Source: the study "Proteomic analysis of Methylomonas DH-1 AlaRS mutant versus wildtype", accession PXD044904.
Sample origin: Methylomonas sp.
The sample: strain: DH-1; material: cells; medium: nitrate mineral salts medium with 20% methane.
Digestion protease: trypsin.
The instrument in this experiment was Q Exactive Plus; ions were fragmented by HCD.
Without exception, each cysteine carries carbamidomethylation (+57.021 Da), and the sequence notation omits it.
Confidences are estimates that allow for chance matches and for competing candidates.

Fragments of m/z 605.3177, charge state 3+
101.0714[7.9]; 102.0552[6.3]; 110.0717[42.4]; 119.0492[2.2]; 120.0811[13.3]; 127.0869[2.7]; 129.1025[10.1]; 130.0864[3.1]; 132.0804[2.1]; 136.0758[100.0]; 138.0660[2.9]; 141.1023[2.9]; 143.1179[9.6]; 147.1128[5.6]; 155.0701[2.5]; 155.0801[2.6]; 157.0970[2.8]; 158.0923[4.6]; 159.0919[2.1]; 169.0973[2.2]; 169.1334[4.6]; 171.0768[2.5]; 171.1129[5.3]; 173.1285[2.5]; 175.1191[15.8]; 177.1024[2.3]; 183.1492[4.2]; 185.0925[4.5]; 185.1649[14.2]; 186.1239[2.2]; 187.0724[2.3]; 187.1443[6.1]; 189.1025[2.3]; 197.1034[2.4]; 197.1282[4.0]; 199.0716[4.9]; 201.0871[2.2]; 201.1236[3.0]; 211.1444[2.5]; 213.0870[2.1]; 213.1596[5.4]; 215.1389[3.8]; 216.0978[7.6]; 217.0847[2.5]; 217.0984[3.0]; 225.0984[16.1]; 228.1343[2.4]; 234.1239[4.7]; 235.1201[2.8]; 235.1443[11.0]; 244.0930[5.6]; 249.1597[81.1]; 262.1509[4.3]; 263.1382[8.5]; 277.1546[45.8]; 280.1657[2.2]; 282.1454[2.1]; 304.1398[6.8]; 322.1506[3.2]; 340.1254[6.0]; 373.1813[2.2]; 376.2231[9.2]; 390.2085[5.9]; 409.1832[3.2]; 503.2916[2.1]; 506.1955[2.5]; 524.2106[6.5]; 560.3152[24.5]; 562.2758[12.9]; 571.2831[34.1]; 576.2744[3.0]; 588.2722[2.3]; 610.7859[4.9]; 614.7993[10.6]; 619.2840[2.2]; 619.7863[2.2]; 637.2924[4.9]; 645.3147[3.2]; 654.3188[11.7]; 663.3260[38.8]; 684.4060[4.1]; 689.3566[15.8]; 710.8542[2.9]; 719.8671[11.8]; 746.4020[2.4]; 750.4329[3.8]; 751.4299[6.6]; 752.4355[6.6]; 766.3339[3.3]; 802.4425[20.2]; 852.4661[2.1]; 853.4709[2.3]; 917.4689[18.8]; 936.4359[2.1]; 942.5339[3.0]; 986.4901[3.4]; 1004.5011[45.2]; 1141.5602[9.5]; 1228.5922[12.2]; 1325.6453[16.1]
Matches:
1. LYVLPSHSDLEGLQSR 99%
Molecular formula: C80H128N22O26
Calculated monoisotopic mass: 1812.9370 Da
Error: -3.2 ppm
Backbone bonds with an ion: 14 of 15
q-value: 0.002
Measured neutral mass: 1812.931 Da
Order taken from the database: L1-Y2
Fragment ions: 136.0758 Y immonium | 249.1597 a(2) | 277.1546 b(2) | 1004.5011 y(9) | 110.0717 H immonium | 663.3260 y(12)++ | 571.2831 y(10)++ | 560.3152 y(5) | 802.4425 y(7) | 917.4689 y(8) | 225.0984 int. SH | 1325.6453 y(12) | 175.1191 y(1) | 689.3566 y(6) | 185.1649 int. VL-CO | 562.2758 y(10)-H2O++ | 1228.5922 y(11) | 719.8671 y(13)++ | 654.3188 y(12)-H2O++ | 235.1443 int. YV-CO | 614.7993 y(11)++ | 143.1179 int. GL-CO | 1141.5602 y(10) | 376.2231 b(3) | 263.1382 int. YV | 101.0714 Q immonium | 216.0978 int. QS | 304.1398 int. PSH-H2O | 524.2106 int. PSHSD | 102.0552 E immonium | 340.1254 int. HSD | 390.2085 y(3) | 213.1596 int. VL | 171.1129 int. GL | 637.2924 int. PSHSDL | 158.0923 y(1)-NH3 | 185.0925 int. PS | 262.1509 y(2) | 183.1492 int. LP-CO | 986.4901 y(9)-H2O | 322.1506 int. PSH | 409.1832 int. PSHS | 157.0970 int. PS-CO | 211.1444 int. LP | 197.1034 int. SH-CO | 187.0724 int. EG | 373.1813 y(3)-NH3 | 503.2916 y(4)